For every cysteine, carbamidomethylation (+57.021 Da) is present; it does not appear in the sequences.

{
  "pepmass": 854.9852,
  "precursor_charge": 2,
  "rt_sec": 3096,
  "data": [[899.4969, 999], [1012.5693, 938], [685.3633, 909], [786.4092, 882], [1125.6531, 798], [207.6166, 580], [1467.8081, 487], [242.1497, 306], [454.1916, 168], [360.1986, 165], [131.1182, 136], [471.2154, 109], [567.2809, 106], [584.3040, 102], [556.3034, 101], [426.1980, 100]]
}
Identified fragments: 360.1986 = y4+; 685.3633 = y7+ +PVE; 786.4092 = y8+ +T; 899.4969 = y9+ +L; 1012.5693 = y10+ +L; 1125.6531 = y11+ +L; 1467.8081 = y15+; 242.1497 = b2+ +IQ; 471.2154 = b5+ +GDG; 584.3040 = b6+ +L; 454.1916 = b5-NH3+; 567.2809 = b6-NH3+
Top candidate: IQGDGLLLLTPVEGAGR
ID confidence: secure, 99%
PTMs: none
Formula: C75H129N21O24
Precursor mass error: +2.3 ppm
Cleavages seen: 8 of 16
From protein: Beta-lactamase class C (RAM_43420, A0A9R0P6Q0)
Position in protein: 367-383
Stretches of unproven order: I1-Q2, G3-G5, P11-E13, G14-R17

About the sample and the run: Taxon: Amycolatopsis mediterranei S699. The sample: material: cells. Protease used: trypsin. Instrument | Q Exactive.